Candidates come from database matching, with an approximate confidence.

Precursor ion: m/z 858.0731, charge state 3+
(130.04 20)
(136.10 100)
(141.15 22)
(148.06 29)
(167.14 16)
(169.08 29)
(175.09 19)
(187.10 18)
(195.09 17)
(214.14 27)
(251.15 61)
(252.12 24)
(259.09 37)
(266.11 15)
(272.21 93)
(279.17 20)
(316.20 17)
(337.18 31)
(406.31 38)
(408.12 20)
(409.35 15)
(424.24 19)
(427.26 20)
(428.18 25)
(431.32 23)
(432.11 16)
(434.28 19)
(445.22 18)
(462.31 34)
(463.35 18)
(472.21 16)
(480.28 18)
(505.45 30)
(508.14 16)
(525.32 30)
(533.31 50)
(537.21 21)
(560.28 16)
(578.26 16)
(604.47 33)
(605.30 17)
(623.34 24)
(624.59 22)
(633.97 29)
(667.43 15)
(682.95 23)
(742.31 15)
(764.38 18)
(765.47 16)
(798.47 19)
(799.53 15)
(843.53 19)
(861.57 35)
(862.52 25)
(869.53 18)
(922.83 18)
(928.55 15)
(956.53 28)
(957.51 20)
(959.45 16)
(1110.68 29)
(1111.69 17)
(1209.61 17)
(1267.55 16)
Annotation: 175.09 -> y1 +R, 272.21 -> y2 +P, 623.34 -> y5 +PSS(ph), 959.45 -> y9, 480.28 -> y9²⁺, 169.08 -> b2 +AP, 266.11 -> b3 +P, 533.31 -> b6 +GPL, 798.47 -> b9 +PPA, 869.53 -> b10 +A, 956.53 -> b11 +S, 1110.68 -> b13 +PG, 604.47 -> b14²⁺ +P, 428.18 -> y4-H3PO4, 525.32 -> y5-H3PO4, 667.43 -> y7-H3PO4, 764.38 -> y8-H3PO4, 861.57 -> y9-H3PO4, 682.95 -> y14-H3PO4²⁺, 843.53 -> y17-H2O²⁺, 141.15 -> a2, 928.55 -> a11, 957.51 -> b11 iso1, 1111.69 -> b13 iso1
Suggested sequence: APPGPLPPAASPGPPAAS(ph)PPAAPSS(ph)PR 90%; APPGPLPPAASPGPPAAS(ph)PPAAPS(ph)SPR 5%
Modified residues: phosphorylation on S18 and phosphorylation on S25
Molecular formula: C109H172N30O38P2
Matched intensity: 40%
Backbone bonds with an ion: 12 of 26
Species: Mus musculus
Precursor neutral mass: 2571.197 Da

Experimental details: Origin (species): Mus musculus. What were the spectra measured on? Orbitrap Fusion Lumos. Fragment masses are of low resolution, good to about 0.5 m/z.